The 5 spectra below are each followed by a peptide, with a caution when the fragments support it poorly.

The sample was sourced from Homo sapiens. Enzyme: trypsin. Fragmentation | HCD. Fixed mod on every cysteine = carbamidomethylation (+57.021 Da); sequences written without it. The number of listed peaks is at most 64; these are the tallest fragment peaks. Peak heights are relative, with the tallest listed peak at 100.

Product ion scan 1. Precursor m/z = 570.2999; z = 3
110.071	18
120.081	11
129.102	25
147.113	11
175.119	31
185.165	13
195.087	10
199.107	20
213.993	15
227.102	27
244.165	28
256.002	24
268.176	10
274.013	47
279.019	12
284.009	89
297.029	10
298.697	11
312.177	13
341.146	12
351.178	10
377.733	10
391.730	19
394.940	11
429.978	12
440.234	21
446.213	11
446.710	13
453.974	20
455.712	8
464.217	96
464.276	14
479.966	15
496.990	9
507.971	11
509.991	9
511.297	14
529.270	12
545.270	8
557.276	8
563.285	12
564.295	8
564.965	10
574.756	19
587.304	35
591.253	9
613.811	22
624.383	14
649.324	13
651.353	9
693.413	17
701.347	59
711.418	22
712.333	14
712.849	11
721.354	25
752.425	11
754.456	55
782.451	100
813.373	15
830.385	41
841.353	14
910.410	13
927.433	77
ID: KRPEISAPQ[+0.9840]NFQHR
Confidence in the match: almost certain
Also possible: none
Precursor error: -1.5 ppm
Fragment matches: [(782.45, "b7"), (927.43, "y7"), (701.35, "y5"), (754.46, "a7"), (830.39, "y6"), (587.30, "y4"), (175.12, "y1"), (227.10, "internal PE"), (711.42, "b6"), (440.23, "y3"), (199.11, "internal PE-28"), (391.73, "b7^2+"), (110.07, "immonium H"), (511.30, "b4"), (624.38, "b5"), (312.18, "y2"), (910.41, "y7-17"), (341.15, "internal PQ[+0.9840]N"), (120.08, "immonium F"), (712.85, "y12^2+"), (268.18, "b2-17"), (351.18, "y5^2+"), (455.71, "y7-17^2+"), (564.30, "p-18^3+")]

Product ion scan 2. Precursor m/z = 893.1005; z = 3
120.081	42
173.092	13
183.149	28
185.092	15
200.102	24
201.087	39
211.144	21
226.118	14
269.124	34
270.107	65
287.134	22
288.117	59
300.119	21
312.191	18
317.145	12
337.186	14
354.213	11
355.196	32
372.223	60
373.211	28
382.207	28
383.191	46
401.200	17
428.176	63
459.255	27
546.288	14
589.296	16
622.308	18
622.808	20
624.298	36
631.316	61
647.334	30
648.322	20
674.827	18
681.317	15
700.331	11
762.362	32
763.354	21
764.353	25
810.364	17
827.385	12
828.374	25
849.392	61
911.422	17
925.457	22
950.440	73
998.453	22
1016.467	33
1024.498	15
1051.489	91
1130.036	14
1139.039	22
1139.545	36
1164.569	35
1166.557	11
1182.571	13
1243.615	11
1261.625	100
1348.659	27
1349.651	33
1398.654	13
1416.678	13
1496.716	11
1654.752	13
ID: AQ[+0.9840]SLPSDQPVGTFSPLTTSDTSSPQK
Confidence in the match: about even
Also possible: AQSLPSDQ[+0.9840]PVGTFSPLTTSDTSSPQK - about even
The fragments leave the site open.
Fragment matches for the first candidate: [(1261.63, "y12"), (1051.49, "y10"), (950.44, "y9"), (270.11, "b3-18"), (428.18, "internal PSDQ"), (849.39, "y8"), (631.32, "y12^2+"), (372.22, "y3"), (288.12, "b3"), (383.19, "b4-18"), (120.08, "immonium F"), (201.09, "b2"), (1139.55, "y22^2+ isotope"), (624.30, "internal PSDQPV"), (1164.57, "y11"), (1349.65, "y13 isotope"), (762.36, "y7"), (355.20, "y3-17"), (647.33, "y6"), (183.15, "internal LP-28"), (382.21, "internal QPVG"), (459.26, "y4"), (1348.66, "y13"), (828.37, "b8"), (1139.04, "y22^2+"), (925.46, "y18^2+"), (211.14, "internal LP"), (300.12, "internal PSD"), (622.81, "y12-17^2+"), (622.31, "y12-18^2+"), (312.19, "internal PLT"), (674.83, "y13^2+"), (401.20, "b4"), (810.36, "b8-18"), (589.30, "internal PVGTFS"), (1024.50, "b10"), (185.09, "internal PS"), (546.29, "y5"), (226.12, "internal QP"), (1130.04, "y22-18^2+"), (1182.57, "b12"), (1416.68, "b14"), (1398.65, "b14-18"), (173.09, "a2"), (354.21, "y3-18"), (1243.62, "y12-18")]

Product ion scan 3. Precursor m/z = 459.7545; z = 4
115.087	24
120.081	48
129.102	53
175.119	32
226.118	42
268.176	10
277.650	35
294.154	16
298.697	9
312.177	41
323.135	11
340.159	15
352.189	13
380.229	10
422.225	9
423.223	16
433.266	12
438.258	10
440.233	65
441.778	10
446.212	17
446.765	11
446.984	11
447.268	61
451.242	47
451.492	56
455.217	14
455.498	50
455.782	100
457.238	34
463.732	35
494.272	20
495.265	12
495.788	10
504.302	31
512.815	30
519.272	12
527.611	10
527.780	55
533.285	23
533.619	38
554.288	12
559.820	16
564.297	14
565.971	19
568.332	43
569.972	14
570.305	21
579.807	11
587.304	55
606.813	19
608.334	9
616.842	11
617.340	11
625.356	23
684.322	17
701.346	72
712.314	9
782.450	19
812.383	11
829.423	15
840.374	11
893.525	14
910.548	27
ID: KKRPEISAPQNFQHR
Confidence in the match: almost certain
Also possible: none
Precursor error: -1.4 ppm
Fragment matches: [(701.35, "y5"), (440.23, "y3"), (447.27, "b8-17^2+"), (587.30, "y4"), (129.10, "b2^2+"), (455.50, "p-17^4+"), (120.08, "immonium F"), (568.33, "b10^2+"), (226.12, "internal PQ"), (312.18, "y2"), (463.73, "y7^2+"), (175.12, "y1"), (504.30, "b9^2+"), (910.55, "b8"), (625.36, "b11^2+"), (570.31, "y14^3+ isotope"), (684.32, "y5-17"), (294.15, "y4^2+"), (559.82, "b10-17^2+"), (340.16, "internal PQN"), (569.97, "y14^3+"), (893.53, "b8-17"), (455.22, "y7-17^2+"), (812.38, "y6-17"), (617.34, "b11-17^2+ isotope"), (616.84, "b11-17^2+"), (495.79, "b9-17^2+"), (422.23, "y3-18")]

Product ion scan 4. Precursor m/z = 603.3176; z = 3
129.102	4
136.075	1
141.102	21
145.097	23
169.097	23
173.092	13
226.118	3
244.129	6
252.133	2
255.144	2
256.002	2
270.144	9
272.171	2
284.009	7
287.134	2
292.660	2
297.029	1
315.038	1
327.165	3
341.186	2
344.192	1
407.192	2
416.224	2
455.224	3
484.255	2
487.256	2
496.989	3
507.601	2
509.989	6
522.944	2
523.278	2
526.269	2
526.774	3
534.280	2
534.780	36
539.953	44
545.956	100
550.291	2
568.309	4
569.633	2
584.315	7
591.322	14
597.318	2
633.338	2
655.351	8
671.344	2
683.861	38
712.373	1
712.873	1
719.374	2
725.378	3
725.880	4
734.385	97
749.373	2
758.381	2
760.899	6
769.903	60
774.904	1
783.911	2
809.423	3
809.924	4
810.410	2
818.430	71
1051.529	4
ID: TAPATGQLPGRSSPAGSPR
Confidence in the match: almost certain
Also possible: none
Precursor error: -1.5 ppm
Fragment matches: [(545.96, "y17^3+"), (734.39, "y15^2+"), (818.43, "y17^2+"), (769.90, "y16^2+"), (683.86, "y14^2+"), (534.78, "y11^2+"), (145.10, "a2"), (169.10, "internal AP"), (141.10, "internal AP-28"), (591.32, "y12^2+"), (173.09, "b2"), (270.14, "b3"), (655.35, "y13^2+"), (584.32, "y6"), (760.90, "y16-18^2+"), (568.31, "internal PATGQL"), (725.88, "b16^2+ isotope"), (1051.53, "y11-17"), (809.92, "y17-17^2+"), (226.12, "internal PAG"), (455.22, "internal PATGQ"), (725.38, "b16^2+"), (809.42, "y17-18^2+"), (327.17, "internal PATG"), (255.14, "y2-17"), (252.13, "b3-18"), (671.34, "y7"), (287.13, "internal TGQ"), (292.66, "y6^2+"), (758.38, "y8"), (597.32, "p-18^3+"), (526.27, "y11-17^2+"), (272.17, "y2"), (569.63, "y18^3+"), (416.22, "y4")]

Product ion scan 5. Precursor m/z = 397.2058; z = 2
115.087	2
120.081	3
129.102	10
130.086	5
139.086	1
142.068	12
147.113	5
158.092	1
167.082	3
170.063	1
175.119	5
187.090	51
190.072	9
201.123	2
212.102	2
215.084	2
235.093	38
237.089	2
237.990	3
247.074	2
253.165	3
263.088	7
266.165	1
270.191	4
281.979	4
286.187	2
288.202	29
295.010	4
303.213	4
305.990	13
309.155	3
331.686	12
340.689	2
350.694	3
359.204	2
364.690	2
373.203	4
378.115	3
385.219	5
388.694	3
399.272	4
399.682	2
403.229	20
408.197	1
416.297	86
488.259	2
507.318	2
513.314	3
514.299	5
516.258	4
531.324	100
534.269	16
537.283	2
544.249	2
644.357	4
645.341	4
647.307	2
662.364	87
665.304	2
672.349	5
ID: MMDLRK
Confidence in the match: almost certain
Also possible: none
Precursor error: -2.0 ppm
Fragment matches: [(531.32, "y4"), (662.36, "y5"), (416.30, "y3"), (235.09, "a2"), (331.69, "y5^2+"), (129.10, "y1-18"), (263.09, "b2"), (147.11, "y1"), (514.30, "y4-17"), (130.09, "y1-17"), (385.22, "internal DLR"), (645.34, "y5-17"), (644.36, "y5-18"), (516.26, "internal MDLR"), (399.27, "y3-17"), (303.21, "y2"), (270.19, "internal LR"), (513.31, "y4-18"), (378.12, "b3"), (388.69, "p-17^2+"), (247.07, "internal MD"), (286.19, "y2-17"), (266.17, "y4^2+")]